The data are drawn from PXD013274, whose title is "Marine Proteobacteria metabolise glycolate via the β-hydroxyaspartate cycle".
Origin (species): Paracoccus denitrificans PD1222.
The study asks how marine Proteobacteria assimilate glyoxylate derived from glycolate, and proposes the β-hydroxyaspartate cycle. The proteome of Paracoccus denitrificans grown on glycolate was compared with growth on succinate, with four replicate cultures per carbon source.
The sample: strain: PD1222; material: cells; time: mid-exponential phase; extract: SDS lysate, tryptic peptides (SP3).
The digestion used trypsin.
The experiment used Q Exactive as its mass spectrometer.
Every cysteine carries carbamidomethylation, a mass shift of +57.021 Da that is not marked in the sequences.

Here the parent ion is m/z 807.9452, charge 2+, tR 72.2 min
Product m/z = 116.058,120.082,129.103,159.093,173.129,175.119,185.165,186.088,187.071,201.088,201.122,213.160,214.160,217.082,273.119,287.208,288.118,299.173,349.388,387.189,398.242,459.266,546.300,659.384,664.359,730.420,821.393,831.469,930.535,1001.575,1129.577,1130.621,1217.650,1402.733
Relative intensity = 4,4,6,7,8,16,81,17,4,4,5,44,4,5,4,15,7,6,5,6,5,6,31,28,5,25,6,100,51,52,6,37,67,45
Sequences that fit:
#1 VIGQSEAVTAISNAVR (99%)
Modified residues: none
Molecular formula: C68H119N21O24
Calculated monoisotopic mass: 1613.8737 Da
Source protein: Chaperone protein ClpB (clpB, A1AY35)
Observed mass: 1613.876 Da
Order not shown by the fragments: V1-I2, G3-Q4, N13-V15
What each peak is: int. VT-CO (173.129), y1+ (175.119), a2+ (185.165), int. GQ (186.088), int. EA (201.088), int. VT (201.122), b2+ (213.160), int. SE (217.082), int. GQS (273.119), int. SEA (288.118), int. IGQ (299.173), int. SEAV (387.189), b4+ (398.242), y4+ (459.266), y5+ (546.300), y6+ (659.384), y13-H2O++ (664.359), y7+ (730.420), y8+ (831.469), y9+ (930.535), y10+ (1001.575), y11+ (1130.621), y12+ (1217.650), y14+ (1402.733)